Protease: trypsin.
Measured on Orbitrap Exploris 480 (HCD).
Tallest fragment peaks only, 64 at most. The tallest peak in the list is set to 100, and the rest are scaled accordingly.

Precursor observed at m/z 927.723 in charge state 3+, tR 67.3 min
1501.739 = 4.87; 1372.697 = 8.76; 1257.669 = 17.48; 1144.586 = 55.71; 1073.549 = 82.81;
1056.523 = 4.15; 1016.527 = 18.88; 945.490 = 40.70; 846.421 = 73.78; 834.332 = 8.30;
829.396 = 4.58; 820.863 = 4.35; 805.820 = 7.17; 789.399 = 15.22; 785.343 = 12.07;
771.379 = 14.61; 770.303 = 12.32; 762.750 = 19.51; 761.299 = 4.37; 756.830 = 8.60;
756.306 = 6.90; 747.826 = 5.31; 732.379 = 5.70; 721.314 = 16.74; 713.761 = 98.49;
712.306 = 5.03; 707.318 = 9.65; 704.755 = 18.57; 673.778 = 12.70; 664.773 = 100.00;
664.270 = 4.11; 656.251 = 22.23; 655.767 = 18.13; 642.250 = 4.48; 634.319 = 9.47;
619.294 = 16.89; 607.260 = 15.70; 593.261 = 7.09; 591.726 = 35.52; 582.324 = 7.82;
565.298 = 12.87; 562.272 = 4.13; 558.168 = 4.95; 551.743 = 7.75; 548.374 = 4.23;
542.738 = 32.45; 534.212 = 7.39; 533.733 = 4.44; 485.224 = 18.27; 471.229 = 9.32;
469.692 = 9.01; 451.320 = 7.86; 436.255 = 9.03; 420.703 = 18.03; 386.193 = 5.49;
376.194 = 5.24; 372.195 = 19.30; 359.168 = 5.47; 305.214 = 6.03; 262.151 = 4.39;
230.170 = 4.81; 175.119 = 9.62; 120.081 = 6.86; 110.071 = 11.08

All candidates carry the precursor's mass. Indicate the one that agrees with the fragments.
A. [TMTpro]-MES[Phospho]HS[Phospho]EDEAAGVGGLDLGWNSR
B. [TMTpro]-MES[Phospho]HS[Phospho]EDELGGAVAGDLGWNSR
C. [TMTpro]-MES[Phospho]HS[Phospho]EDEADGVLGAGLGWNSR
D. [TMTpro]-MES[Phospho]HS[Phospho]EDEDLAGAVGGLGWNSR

It's D: [TMTpro]-MES[Phospho]HS[Phospho]EDEDLAGAVGGLGWNSR.

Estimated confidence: 99%
Marked peaks: {"y1 +R": 175.12, "y2 +S": 262.15, "y3 +N": 376.19, "y4 +W": 562.27, "y5 +G": 619.29, "y6 +L": 732.38, "y7 +G": 789.40, "y8 +G": 846.42, "y9 +V": 945.49, "y10 +A": 1016.53, "y11 +G": 1073.55, "y12 +A": 1144.59, "y13 +L": 1257.67, "y14 +D": 1372.70, "y15 +E": 1501.74, "b1 +[TMTpro]-M": 436.26, "b2 +E": 565.30, "b9++": 762.75, "y3-NH3": 359.17, "y8-NH3": 829.40, "y11-NH3": 1056.52, "b3-H3PO4": 634.32, "b4-H3PO4": 771.38, "b4-H3PO4++": 386.19, "b5-H3PO4++": 469.69, "b6-H3PO4++": 534.21, "b7-H3PO4++": 591.73, "b8-H3PO4++": 656.25, "b9-H3PO4++": 713.76, "b10-H3PO4++": 770.30, "b11-H3PO4++": 805.82, "b12-H3PO4++": 834.33, "imm. H": 110.07, "whole tag": 305.21}